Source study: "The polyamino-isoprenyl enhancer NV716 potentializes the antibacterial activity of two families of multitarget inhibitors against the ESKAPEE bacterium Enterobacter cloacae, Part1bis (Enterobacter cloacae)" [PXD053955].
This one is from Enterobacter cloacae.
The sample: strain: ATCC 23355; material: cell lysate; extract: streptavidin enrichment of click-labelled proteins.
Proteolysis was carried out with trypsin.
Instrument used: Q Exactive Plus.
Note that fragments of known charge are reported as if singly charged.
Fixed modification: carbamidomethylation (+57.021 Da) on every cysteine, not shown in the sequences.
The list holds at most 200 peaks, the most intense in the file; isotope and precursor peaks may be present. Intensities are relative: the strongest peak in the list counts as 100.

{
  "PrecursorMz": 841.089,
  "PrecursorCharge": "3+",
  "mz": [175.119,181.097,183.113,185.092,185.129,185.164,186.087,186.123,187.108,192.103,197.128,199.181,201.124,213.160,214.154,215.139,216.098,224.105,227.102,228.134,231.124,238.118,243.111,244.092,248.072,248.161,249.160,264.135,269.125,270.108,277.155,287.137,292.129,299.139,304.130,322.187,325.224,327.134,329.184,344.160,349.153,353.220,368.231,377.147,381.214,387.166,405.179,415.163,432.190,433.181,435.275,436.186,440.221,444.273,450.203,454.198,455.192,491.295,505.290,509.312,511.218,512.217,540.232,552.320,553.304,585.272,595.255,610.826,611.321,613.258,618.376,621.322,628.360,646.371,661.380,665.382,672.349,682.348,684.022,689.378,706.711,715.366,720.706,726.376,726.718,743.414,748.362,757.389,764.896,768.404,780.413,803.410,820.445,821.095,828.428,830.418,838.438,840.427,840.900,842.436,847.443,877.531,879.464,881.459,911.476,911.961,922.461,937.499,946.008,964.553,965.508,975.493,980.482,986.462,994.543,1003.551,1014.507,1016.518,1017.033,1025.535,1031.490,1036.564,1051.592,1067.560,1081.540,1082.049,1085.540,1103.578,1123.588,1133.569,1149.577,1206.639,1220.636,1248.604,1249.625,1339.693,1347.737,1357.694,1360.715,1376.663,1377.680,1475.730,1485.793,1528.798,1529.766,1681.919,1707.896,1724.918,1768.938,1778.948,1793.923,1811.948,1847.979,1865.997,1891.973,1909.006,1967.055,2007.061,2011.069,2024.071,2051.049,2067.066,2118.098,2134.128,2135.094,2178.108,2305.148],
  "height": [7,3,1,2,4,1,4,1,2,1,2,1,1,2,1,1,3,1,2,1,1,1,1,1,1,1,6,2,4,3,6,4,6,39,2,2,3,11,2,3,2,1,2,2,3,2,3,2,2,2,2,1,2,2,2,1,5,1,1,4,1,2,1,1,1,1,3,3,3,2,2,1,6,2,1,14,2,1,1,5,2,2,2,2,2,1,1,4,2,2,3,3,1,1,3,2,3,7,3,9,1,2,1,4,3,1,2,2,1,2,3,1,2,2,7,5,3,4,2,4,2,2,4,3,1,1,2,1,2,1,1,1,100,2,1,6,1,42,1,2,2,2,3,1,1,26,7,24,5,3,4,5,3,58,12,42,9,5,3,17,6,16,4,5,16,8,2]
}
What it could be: {"YYQGTPSPVK(carb)HPELTDMVIFR": "good"}
Modifications: carbamylation on K10; Chemical formula: C115H173N29O33S; Theoretical neutral mass: 2520.2471 Da; Explained intensity: 53%; Bonds covered: 17 of 20
What each peak is: 175.119: y(1), 185.092: int PS, 185.164: int VI-CO, 186.087: int QG, 197.128: int PV, 213.160: int VI, 215.139: int LT, 227.102: int PE, 264.135: int YQ-CO, 269.125: int QGT-H2O, 287.137: int QGT, 292.129: int YQ, 299.139: a(2), 322.187: y(2), 327.134: b(2), 349.153: int YQG, 368.231: int PVK(carb), 381.214: int PSPV, 435.275: y(3), 450.203: int YQGT, 455.192: b(3), 505.290: int PVK(carb)H, 512.217: b(4), 585.272: a(5), 595.255: b(5)-H2O, 610.826: y(10)++, 613.258: b(5), 665.382: y(5), 689.378: int PSPVK(carb)H, 764.896: y(12)++, 780.413: y(6), 881.459: y(7), 946.008: y(16)-H2O++, 994.543: y(8), 1025.535: y(18)-NH3++, 1123.588: y(9), 1220.636: y(10), 1339.693: y(11)-H2O, 1357.694: y(11), 1528.798: y(12), 1707.896: y(14)-NH3, 1724.918: y(14), 1793.923: y(15)-H2O, 1811.948: y(15), 1891.973: y(16)-NH3, 1909.006: y(16), 2067.066: y(18), 2178.108: y(19)-NH3